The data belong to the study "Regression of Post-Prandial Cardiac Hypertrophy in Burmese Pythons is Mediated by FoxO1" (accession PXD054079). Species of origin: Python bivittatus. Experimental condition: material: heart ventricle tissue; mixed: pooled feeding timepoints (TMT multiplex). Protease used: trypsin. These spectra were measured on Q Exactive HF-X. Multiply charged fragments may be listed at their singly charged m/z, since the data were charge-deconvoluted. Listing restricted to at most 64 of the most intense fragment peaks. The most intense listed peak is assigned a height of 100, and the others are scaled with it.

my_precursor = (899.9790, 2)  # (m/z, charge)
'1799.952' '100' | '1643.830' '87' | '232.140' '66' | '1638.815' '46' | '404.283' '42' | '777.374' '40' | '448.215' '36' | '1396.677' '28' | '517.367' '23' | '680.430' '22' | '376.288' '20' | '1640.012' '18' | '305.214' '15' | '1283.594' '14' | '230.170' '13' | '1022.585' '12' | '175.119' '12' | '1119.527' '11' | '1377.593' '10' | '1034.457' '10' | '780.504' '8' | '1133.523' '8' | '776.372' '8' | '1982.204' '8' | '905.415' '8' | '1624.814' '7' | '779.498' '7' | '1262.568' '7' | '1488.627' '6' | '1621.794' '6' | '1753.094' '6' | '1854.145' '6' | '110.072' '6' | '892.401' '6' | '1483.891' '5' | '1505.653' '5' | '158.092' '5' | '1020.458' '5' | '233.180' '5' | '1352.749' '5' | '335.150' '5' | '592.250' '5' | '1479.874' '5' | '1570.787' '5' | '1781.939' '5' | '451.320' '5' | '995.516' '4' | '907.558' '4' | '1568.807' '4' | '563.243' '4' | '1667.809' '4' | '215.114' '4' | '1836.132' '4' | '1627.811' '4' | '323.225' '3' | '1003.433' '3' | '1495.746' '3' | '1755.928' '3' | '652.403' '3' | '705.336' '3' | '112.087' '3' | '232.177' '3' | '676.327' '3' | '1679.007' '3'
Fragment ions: 175.119 is y1; 232.140 is y2; 448.215 is y4; 563.243 is y5; 676.327 is y6; 777.374 is y7; 892.401 is y8; 1020.458 is y9; 1119.527 is y10; 404.283 is b1; 517.367 is b2; 680.430 is b3; 779.498 is b4; 907.558 is b5; 1022.585 is b6; 158.092 is y1-NH3; 215.114 is y2-NH3; 1003.433 is y9-NH3; 376.288 is a1; 112.087 is R-NH3 immonium; 305.214 is intact tag
Rank 1: (tmtpro)-VLYVQDTLDTDGR
ID confidence: 99%
Chemical formula: C72[13C]7H128N18[15N]2O27 | Monoisotopic mass: 1797.9433 Da | Mass error: +0.1 ppm | Precursor neutral mass: 1797.943 Da